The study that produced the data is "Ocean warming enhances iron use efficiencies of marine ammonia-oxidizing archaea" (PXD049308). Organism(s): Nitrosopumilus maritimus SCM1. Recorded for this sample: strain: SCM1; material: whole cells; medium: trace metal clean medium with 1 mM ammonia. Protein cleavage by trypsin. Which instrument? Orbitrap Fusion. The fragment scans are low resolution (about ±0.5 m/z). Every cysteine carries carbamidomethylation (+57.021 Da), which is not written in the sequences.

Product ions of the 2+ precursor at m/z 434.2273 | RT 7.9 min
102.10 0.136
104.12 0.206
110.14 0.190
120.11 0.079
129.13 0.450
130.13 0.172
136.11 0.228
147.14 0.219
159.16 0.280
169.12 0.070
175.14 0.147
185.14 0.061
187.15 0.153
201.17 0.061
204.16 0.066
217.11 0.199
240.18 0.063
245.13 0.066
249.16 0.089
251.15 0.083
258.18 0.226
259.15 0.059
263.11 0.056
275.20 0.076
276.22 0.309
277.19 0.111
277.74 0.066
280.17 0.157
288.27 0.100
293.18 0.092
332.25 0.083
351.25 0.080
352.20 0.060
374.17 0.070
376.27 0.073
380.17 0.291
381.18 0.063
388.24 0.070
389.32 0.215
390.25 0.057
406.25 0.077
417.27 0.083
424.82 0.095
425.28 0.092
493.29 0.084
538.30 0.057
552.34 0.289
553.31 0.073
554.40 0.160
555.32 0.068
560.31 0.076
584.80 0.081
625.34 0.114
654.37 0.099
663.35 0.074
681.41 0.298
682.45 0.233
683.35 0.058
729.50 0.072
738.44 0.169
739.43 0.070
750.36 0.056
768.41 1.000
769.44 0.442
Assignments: 129.13 y1-H2O; 136.11 imm(Y); 147.14 y1; 159.16 a2; 169.12 b2-H2O; 187.15 b2; 258.18 y2-H2O; 276.22 y2; 288.27 a3; 389.32 y3; 390.25 y3 isotope; 425.28 precursor-H2O 2+; 552.34 y4; 553.31 y4 isotope; 663.35 y5-H2O; 681.41 y5; 750.36 y6-H2O; 768.41 y6; 769.44 y6 isotope
Top candidate: VSEYLEK (firm)
PTMs: none | Formula: C39H62N8O14 | Precursor error: +1.7 ppm | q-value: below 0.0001 | Source protein: Uncharacterized protein (Nmar_0045, A9A536) | Protein positions: 94-100 | Precursor neutral mass: 866.440 Da | Order taken from the database: none